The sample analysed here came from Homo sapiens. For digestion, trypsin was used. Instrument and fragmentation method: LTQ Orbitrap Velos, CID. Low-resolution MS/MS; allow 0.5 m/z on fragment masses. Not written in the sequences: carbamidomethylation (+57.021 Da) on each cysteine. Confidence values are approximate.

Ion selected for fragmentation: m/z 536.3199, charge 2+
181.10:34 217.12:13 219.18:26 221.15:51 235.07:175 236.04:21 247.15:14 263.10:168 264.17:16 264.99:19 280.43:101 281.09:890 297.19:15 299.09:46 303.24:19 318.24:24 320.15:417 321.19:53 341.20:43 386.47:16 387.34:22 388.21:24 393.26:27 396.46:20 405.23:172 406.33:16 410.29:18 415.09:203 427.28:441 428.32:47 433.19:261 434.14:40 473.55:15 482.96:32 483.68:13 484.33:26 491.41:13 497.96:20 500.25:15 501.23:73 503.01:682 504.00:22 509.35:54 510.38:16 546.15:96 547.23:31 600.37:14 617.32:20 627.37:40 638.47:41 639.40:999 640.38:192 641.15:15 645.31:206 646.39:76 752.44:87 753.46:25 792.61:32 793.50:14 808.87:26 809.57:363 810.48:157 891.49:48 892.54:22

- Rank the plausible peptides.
  DFGLLVFVR[+6.0201]
ID confidence: firm

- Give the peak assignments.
  y1 (181.10) | y3 (427.28) | y5 (639.40) | y6 (752.44) | y7 (809.57) | b2 (263.10) | b3 (320.15) | b4 (433.19) | b5 (546.15) | b6 (645.31) | b8 (891.49) | y4-NH3 (509.35) | b4-H2O (415.09) | b6-H2O (627.37) | a2 (235.07) | y7++ or a4 (405.23) | y3 M+1 (428.32) | b4 M+1 (434.14) | y4-NH3 M+1 (510.38) | b5 M+1 (547.23) | y5 M+1 (640.38) | b6 M+1 (646.39) | y6 M+1 (753.46) | y7 M+1 (810.48) | b8 M+1 (892.54)

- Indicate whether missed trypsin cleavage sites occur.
  Missed cleavages: none.